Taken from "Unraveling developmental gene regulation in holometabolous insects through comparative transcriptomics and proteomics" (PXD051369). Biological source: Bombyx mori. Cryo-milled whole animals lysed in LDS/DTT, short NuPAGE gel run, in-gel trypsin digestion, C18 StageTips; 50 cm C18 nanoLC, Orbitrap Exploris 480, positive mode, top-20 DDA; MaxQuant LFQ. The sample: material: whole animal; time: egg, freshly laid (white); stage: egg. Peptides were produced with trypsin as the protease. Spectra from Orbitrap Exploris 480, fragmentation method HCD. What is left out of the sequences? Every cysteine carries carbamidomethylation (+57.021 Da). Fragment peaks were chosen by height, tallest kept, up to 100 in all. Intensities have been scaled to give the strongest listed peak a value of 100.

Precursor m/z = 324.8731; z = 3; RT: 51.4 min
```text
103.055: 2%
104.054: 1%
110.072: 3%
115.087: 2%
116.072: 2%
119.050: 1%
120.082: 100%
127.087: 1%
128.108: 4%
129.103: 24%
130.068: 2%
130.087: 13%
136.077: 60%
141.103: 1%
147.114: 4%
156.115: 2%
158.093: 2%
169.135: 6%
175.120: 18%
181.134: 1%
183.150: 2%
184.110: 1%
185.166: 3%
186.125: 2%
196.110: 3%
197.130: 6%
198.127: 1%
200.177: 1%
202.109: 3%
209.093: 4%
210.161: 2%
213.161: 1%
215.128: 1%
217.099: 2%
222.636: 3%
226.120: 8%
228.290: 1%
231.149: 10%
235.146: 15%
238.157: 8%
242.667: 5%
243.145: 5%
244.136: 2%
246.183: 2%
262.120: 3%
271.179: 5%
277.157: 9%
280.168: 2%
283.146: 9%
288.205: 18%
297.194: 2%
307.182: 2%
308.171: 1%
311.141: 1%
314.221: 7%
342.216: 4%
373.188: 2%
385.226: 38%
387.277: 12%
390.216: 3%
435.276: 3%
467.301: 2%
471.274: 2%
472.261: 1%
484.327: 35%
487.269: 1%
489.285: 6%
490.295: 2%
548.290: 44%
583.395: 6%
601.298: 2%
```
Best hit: FNKVPVIR [0.99]
Chemical formula: C46H77N13O10 | Error: +6.0 ppm | Intensity explained: 40% | Bonds covered: 6 of 7 | Residues whose order the peaks leave open: F1-N2
Fragment matches: immonium F (120.08); y(4)+ (484.33); y(1)+ (175.12); y(2)+ (288.21); y(3)+ (387.28); b(4)+ (489.29); y(5)+ (583.40); y(4)++ (242.67); y(2)-NH3+ (271.18); internal-NKV (342.22); b(2)+ (262.12); b(3)+ (390.22); y(1)-NH3+ (158.09); y(4)-NH3+ (467.30); b(3)-NH3+ (373.19); b(4)-H2O+ (471.27); b(4)-NH3+ (472.26)